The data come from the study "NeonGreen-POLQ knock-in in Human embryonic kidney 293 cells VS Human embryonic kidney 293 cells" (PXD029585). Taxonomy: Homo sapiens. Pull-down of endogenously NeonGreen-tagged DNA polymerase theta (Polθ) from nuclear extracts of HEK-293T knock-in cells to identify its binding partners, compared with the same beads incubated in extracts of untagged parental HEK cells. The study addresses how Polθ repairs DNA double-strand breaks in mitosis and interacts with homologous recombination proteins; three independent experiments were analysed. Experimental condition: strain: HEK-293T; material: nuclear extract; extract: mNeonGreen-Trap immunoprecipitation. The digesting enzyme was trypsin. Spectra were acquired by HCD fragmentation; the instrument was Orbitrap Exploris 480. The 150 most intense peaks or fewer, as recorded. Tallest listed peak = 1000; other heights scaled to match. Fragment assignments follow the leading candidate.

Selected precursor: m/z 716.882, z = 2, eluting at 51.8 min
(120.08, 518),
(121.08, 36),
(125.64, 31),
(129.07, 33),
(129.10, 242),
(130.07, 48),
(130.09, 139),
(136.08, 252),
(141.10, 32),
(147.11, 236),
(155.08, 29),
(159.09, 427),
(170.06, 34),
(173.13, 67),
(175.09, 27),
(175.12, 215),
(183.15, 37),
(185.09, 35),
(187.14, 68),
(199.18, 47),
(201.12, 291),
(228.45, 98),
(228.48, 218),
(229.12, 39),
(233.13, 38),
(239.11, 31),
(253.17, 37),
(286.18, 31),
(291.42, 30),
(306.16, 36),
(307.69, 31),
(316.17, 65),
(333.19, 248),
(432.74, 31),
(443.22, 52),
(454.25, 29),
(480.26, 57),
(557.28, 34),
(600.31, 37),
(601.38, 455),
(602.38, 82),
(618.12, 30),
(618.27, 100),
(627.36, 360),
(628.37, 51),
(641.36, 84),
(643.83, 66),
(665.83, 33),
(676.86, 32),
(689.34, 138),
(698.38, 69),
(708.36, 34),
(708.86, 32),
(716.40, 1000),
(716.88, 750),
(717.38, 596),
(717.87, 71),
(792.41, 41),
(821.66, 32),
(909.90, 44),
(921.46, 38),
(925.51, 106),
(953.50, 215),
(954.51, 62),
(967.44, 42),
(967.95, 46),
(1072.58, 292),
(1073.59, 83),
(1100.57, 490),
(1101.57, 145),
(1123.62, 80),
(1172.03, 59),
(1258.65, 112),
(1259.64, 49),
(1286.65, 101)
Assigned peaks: 147.11: y1 +K, 333.19: y2 +W, 480.26: y3 +F, 792.41: y7, 921.46: y8 +E, 641.36: b5, 698.38: b6 +G, 953.50: b9 +PSA, 1100.57: b10 +F, 1286.65: b11 +W, 643.83: b11 2+, 129.10: y1-H2O, 130.09: y1-NH3, 316.17: y2-NH3, 432.74: b8-H2O 2+, 199.18: a2, 925.51: a9, 1072.58: a10, 1258.65: a11, 708.36: precursor-NH3 2+, 716.88: precursor 2+, 155.08: int. GP, 185.09: int. PS, 120.08: immonium F, 159.09: immonium W, 121.08: immonium F 13C, 708.86: precursor-NH3 2+ 13C, 717.38: precursor 2+ 13C, 1073.59: a10 13C, 1101.57: b10 13C
Proposed peptides:
  ILREEGPSAFWK	99%
Chemical formula: C67H101N17O18; Intensity explained: 54%; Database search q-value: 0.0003; Precursor neutral mass: 1431.749 Da; Order not fixed by the main ion series: I1-E4, P7-A9